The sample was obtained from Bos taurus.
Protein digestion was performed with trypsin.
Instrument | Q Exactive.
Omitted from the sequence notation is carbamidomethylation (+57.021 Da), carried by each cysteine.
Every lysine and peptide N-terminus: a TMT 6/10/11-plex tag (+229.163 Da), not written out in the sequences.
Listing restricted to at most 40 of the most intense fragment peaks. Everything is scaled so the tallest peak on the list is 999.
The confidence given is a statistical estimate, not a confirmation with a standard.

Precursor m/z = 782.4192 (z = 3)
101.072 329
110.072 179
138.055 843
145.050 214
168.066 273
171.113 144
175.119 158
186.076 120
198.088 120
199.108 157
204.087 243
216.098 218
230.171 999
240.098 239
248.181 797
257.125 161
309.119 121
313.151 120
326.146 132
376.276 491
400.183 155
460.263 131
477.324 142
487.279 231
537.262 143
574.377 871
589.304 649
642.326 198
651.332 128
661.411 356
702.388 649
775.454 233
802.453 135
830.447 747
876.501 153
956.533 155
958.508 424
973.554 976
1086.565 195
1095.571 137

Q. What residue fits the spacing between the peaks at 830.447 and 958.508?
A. The separation is 128.061, consistent with glutamine (Q) at residue mass 128.059.

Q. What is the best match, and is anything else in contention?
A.
* TEELQQQNTAPTNSPTK - 0.99

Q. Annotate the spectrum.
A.
* 376.28 = y1
* 477.32 = y2
* 574.38 = y3
* 661.41 = y4
* 775.45 = y5
* 876.50 = y6
* 973.55 = y7
* 487.28 = y7^2
* 460.26 = b2
* 589.30 = b3
* 702.39 = b4
* 830.45 = b5
* 958.51 = b6
* 1086.57 = b7
* 956.53 = y7-17
* 802.45 = a5
* 171.11 = int(PT-28)
* 198.09 = int(NT-18)
* 199.11 = int(PT)
* 216.10 = int(NT)
* 257.13 = int(QQ)
* 313.15 = int(PTN)
* 400.18 = int(PTNS)
* 101.07 = imm Q
* 230.17 = intact tag

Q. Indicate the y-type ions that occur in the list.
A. y1, y2, y3, y4, y5, y6 and y7.

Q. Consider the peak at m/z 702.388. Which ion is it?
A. The m/z 702.388 peak is b4, meaning the first 4 residues (TEEL), charge 1+.

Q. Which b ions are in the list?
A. b2, b3, b4, b5, b6 and b7.